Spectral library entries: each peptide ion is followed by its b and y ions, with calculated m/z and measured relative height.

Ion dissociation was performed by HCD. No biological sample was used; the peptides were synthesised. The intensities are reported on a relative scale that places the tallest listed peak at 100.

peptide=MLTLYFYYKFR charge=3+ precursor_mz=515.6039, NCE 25
175.119[3] y1;
245.132[17] b2;
322.187[2] y2;
346.180[4] b3;
450.282[3] y3;
462.242[6] y6++;
543.774[20] y7++;
600.316[12] y8++;
613.346[5] y4;
650.840[100] y9++;
707.382[28] y10++;
776.409[11] y5;
923.477[11] y6;
1086.541[11] y7;
1199.625[2] y8

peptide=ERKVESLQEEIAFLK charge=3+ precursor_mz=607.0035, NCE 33
147.113[100] y1;
204.136[7] y3++;
260.197[52] y2;
286.151[9] b2;
365.198[7] b6++;
407.265[31] y3;
414.246[9] b3;
421.740[15] b7++;
478.302[47] y4;
485.769[11] b8++;
513.314[13] b4;
550.291[7] b9++;
589.327[7] y10++;
591.386[31] y5;
614.812[29] b10++;
642.357[35] b5;
671.354[11] b11++;
703.382[6] y12++;
706.873[15] b12++;
720.429[35] y6;
729.389[20] b6;
780.407[11] b13++;
842.473[29] b7;
849.472[68] y7;
970.532[9] b8;
977.530[29] y8

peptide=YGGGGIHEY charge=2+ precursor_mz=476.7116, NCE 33
182.081[35] y1;
221.092[36] b2;
278.114[5] b3;
311.124[2] y2;
321.653[2] b7++;
386.175[1] b8++;
448.183[77] y3;
505.241[1] b6;
561.267[4] y4;
618.288[7] y5;
642.299[5] b7;
675.310[11] y6;
732.331[35] y7;
771.342[14] b8;
789.353[100] y8

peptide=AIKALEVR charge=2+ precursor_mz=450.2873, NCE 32
175.119[22] y1;
185.128[7] b2;
274.187[33] y2;
313.223[2] b3;
358.227[32] y6++;
384.261[5] b4;
403.230[10] y3;
414.769[3] y7++;
516.314[33] y4;
587.351[100] y5;
715.446[71] y6;
828.530[1] y7

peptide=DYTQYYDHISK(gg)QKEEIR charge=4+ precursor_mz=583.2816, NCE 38
175.119[49] y1;
279.098[28] b2;
288.203[78] y2;
380.145[8] b3;
417.246[29] y3;
461.256[16] y10+++;
522.793[13] y7++;
546.288[67] y4;
566.309[51] y8++;
608.308[13] y13+++;
622.852[29] y9++;
674.383[49] y5;
691.381[62] y10++;
748.894[35] y11++;
802.442[49] y6;
830.426[31] y12++;
911.958[40] y13++;
1044.580[21] y7;
1131.612[100] y8;
1244.696[23] y9

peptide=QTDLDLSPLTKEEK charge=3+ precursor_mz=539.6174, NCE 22
147.113[2] y1;
230.114[4] b2;
276.155[7] y2;
422.742[31] y7++;
466.258[31] y8++;
522.800[51] y9++;
573.251[3] b5;
580.314[100] y10++;
634.341[4] y5;
636.856[18] y11++;
671.348[3] b12++;
686.336[3] b6;
694.369[33] y12++;
735.870[2] b13++;
744.893[10] y13++;
747.425[2] y6;
773.368[2] b7;
844.477[12] y7;
931.509[2] y8